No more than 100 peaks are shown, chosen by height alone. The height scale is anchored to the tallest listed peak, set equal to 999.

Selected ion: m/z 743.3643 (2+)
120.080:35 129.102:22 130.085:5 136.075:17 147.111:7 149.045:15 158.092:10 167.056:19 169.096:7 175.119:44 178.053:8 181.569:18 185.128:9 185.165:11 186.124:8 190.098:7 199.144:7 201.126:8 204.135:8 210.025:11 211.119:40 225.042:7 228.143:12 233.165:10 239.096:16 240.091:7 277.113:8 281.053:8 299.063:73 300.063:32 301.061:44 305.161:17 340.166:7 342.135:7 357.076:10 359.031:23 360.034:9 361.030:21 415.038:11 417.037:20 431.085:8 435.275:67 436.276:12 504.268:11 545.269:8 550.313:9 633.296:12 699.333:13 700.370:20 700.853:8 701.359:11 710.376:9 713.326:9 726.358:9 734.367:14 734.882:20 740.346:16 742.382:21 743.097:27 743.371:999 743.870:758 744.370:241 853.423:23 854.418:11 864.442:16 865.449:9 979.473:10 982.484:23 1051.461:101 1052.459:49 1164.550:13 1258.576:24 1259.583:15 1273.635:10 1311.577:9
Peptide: ARFEELCSDLFR
Probability correct: 0.99
Runners-up: none
Modifications: none; Precursor mass error: +3.9 ppm; Explained intensity: 17%; Cleavages seen: 7 of 11; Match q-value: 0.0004; Measured neutral mass: 1484.714 Da; Residues the ladder does not order: A1-R2, F3-E4, C7-D9
Peak identities:
120.080,imm(F)
158.092,y1-NH3
175.119,y1
211.119,b2-NH3
228.143,b2
305.161,y2-NH3
435.275,y3
436.276,y3 iso1
504.268,b4
633.296,b5
699.333,y11-NH3(2+)
734.367,prec-H2O(2+)
740.346,y6
853.423,y7
982.484,y8
1051.461,b9
1052.459,b9 iso1
1164.550,b10
1258.576,y10
1259.583,y10 iso1

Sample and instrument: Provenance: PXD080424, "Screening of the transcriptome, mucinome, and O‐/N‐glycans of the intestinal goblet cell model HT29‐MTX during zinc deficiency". The sample derives from Homo sapiens. Cleaved with trypsin. The peptide ions were fragmented by HCD; the mass spectrometer was Orbitrap Eclipse.